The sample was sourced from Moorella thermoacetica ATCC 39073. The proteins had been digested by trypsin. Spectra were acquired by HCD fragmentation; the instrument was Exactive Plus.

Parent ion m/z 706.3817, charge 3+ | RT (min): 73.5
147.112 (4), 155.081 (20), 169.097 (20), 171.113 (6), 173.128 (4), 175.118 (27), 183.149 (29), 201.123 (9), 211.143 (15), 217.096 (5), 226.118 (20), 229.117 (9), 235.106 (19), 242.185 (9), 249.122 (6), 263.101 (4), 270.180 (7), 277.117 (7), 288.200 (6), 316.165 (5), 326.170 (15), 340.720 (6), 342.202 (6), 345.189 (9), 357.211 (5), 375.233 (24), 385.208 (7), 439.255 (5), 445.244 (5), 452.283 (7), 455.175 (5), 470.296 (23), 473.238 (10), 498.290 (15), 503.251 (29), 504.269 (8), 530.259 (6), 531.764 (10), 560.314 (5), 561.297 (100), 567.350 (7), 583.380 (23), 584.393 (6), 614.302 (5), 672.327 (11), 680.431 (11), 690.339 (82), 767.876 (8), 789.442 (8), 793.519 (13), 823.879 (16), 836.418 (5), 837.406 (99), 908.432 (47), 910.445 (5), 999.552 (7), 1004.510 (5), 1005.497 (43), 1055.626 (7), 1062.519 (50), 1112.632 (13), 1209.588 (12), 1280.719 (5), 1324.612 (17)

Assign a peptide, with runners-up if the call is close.
IKLDLPIN[+0.9840]FGPAFEGESIR (prob. 98%)

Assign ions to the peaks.
GP internal at 155.081, PA internal at 169.097, SI-CO internal at 173.128, y1 at 175.118, LP-CO internal at 183.149, SI internal at 201.123, LP internal at 211.143, GPA internal at 226.118, LD internal at 229.117, N[+0.9840]F-CO internal at 235.106, b2 at 242.185, FE-CO internal at 249.122, N[+0.9840]F internal at 263.101, FE internal at 277.117, y2 at 288.200, PAF internal at 316.165, DLP internal at 326.170, b6++ at 340.720, LDL internal at 342.202, KLD internal at 357.211, y3 at 375.233, LDLP internal at 439.255, b4-H2O at 452.283, b4 at 470.296, PIN[+0.9840]F internal at 473.238, y9++ at 503.251, PIN[+0.9840]FG internal at 530.259, y10++ at 531.764, y5 at 561.297, b5 at 583.380, y6-H2O at 672.327, b6 at 680.431, y6 at 690.339, y14++ at 767.876, b7 at 793.519, y7 at 837.406, y9 at 1005.497, y10 at 1062.519, b10 at 1112.632, y11 at 1209.588, b12 at 1280.719, y12 at 1324.612

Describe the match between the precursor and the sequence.
We calculate m/z 706.3808, so the error is +1.3 ppm.